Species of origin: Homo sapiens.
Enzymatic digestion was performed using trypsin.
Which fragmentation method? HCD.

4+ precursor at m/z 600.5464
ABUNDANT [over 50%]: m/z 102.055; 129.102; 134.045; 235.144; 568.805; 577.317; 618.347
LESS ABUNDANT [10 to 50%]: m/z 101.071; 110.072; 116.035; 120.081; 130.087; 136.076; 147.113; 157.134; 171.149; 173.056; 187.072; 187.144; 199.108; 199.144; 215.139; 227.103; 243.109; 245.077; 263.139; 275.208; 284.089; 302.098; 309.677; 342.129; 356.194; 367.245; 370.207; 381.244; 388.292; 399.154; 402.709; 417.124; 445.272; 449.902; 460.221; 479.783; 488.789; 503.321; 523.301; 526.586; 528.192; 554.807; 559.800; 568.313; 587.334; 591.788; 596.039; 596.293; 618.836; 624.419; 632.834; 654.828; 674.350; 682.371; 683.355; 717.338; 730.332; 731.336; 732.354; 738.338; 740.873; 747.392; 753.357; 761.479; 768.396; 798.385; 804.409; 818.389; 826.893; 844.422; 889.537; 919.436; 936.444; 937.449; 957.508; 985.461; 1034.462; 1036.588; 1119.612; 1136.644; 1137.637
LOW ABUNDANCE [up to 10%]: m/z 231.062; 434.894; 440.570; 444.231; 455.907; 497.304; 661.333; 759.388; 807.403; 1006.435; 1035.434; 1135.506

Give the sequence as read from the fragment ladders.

Precursor at m/z 600.5464 and 4+, hence neutral mass 2398.156 Da.

y ions in order from the C-terminus, measured from water plus a proton (19.018):
y1 147.113: +128.095 = K
y2 275.208: +128.095 = K
y3 388.292: +113.084 = L/I
y4 503.321: +115.029 = D
y5 618.347: +115.026 = D
y6 747.392: +129.045 = E
y7 804.409: +57.017 = G
y8 919.436: +115.027 = D
y9 1034.462: +115.026 = D
y10 1135.506: +101.044 = T
MH+ minus the last y ion: 1263.66 = residues left unassigned

The b series is read from the N-terminus and starts from a proton (1.007):
b(n) 624.419: +623.412 = residues left unassigned
b(n) 761.479: +137.060 = H
b(n) 889.537: +128.058 = Q

Across the two ladders, b 889.537 to the complement of y 1135.506: 375.13 = residues left unassigned

Sequence with mass gaps: <623.412>HQ<375.13>TDDGEDDLKK. L = Leu or Ile.

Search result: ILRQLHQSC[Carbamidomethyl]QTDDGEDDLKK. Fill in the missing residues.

623.412: ILRQL, 623.412 by calculation
375.13: SC[Carbamidomethyl]Q, 375.121 by calculation
Peptide mass: 2398.155 Da (calculated).

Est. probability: 0.99
Explained peaks:
y1-H2O	129.102
imm E	102.055
b9++	568.805
y5	618.347
b10++	632.834
y7	804.409
y8	919.436
b6	761.479
b8++	488.789
y9	1034.462
b7++	445.272
internal DGE	302.098
y7++	402.709
y1	147.113
p-NH3++++	596.293
b12++	740.873
b5	624.419
imm H	110.072
b12-NH3++	732.354
y2	275.208
b14++	826.893
b9-H2O++	559.800
b13++	798.385
b6++	381.244
imm Q	101.071
y1-NH3	130.087
y8++	460.221
y3	388.292
y4	503.321
b11-H2O++	674.350
p-H2O++++	596.039
y6	747.392
b14-NH3++	818.389
internal DDGE	417.124
y5++	309.677
b7	889.537
internal DGE-H2O	284.089
b11++	683.355
b8-H2O++	479.783
b17++	1006.435
y10	1135.506
b11+++	455.907